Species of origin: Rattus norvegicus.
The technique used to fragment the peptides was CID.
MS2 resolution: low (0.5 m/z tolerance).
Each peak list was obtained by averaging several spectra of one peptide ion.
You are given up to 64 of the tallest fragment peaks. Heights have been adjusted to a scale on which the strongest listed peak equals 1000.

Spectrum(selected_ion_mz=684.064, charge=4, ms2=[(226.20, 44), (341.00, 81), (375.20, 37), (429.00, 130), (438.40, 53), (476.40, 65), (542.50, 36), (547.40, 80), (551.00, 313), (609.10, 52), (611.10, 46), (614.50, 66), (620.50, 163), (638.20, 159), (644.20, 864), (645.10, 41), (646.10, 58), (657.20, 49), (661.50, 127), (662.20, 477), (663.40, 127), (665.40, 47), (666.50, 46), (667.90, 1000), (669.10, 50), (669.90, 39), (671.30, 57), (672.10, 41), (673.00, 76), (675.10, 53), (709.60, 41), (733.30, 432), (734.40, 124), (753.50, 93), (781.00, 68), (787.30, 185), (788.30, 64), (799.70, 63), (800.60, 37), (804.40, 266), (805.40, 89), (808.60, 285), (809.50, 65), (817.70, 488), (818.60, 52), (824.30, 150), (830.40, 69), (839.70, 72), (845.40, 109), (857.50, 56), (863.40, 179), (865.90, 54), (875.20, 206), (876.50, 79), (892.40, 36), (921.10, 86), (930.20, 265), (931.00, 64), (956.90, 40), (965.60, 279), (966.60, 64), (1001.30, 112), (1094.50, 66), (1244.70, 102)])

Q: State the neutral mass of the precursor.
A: 2732.227 Da; that is (m/z − 1.00728) times 4.

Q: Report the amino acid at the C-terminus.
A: K = lysine.

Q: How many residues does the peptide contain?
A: 27 residues.

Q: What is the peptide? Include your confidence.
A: AEGAGTEEEGTQKESEPQAAADATEVK
Posterior probability: 0.99
Also possible: none found

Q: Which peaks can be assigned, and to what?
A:
375.20 → y3
547.40 → y5
551.00 → y11++
662.20 → y6
733.30 → y7
734.40 → y7 M+1
787.30 → y15++ or y8-NH3
804.40 → y8
805.40 → y8 M+1
808.60 → b16-H2O++ or b16-NH3++
817.70 → b16++
845.40 → y25+++
865.90 → b17++
875.20 → y9
930.20 → b18++ or y18++
965.60 → b19++
1001.30 → b20++
1244.70 → b25++

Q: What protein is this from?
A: Brain acid soluble protein 1 (Basp1, Q05175), residues 26 to 52.

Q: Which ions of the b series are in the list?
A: b16, b17, b19, b20 and b25.

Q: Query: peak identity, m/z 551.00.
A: The ion at m/z 551.00 is y11++, corresponding to the last 11 residues (PQAAADATEVK), charge 2+.

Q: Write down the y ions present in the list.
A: y3, y5, y6, y7, y8, y9, y11 and y25.